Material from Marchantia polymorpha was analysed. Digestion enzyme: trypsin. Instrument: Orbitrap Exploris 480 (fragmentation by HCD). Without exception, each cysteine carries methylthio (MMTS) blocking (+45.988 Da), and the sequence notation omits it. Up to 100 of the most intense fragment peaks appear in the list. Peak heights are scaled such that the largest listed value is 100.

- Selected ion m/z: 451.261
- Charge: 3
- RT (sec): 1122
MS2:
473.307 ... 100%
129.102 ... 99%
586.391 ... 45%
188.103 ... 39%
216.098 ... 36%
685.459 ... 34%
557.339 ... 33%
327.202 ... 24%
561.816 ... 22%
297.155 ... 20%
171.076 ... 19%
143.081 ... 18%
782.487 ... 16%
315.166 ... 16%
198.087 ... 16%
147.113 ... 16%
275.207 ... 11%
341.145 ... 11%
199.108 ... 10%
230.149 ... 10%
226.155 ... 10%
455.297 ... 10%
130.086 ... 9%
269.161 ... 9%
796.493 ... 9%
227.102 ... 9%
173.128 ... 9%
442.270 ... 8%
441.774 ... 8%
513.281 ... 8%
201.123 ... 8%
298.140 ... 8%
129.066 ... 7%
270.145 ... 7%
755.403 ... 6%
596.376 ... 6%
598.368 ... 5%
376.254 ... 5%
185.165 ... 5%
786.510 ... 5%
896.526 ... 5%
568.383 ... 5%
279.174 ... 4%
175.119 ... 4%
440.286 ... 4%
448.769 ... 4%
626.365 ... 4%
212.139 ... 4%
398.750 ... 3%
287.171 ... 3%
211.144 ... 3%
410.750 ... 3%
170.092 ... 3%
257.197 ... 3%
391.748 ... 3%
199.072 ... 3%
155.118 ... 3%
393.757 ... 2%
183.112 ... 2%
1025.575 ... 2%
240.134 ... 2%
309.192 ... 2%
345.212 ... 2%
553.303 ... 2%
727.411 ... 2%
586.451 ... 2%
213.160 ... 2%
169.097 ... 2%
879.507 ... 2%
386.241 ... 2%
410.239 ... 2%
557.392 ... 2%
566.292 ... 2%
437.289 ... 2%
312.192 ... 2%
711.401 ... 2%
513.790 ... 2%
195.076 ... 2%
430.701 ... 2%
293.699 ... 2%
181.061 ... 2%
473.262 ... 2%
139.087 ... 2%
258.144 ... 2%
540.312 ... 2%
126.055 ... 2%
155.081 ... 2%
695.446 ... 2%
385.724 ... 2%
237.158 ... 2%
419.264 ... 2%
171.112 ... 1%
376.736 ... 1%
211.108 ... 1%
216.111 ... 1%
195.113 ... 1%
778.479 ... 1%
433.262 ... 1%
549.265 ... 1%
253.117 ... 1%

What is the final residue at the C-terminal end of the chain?
Arginine (R)

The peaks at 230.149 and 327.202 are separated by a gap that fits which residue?
Gap: 97.053 | Match: proline (P) | Residue mass: 97.053

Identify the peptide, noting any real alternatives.
1) TKPENPKPAITR [99%]

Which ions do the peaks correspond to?
557.339 is y5 | 327.202 is b3 | 561.816 is y10(2+) | 782.487 is y7 | 230.149 is b2 | 896.526 is y8 | 279.174 is y5(2+) | 175.119 is y1 | 448.769 is y8(2+) | 212.139 is b2-H2O | 391.748 is y7(2+) | 1025.575 is y9 | 309.192 is b3-H2O | 553.303 is y10-NH3(2+) | 879.507 is y8-NH3 | 473.262 is b9-H2O(2+) | 540.312 is y5-NH3
Apparently also in the isolation window: NTVIPTKK (2+, m/z 450.78): 147.113 is y1 | 216.098 is b2 | 275.207 is y2 | 315.166 is b3 | 376.254 is y3 | 473.307 is y4 | 586.391 is y5 | 685.459 is y6 | 786.510 is y7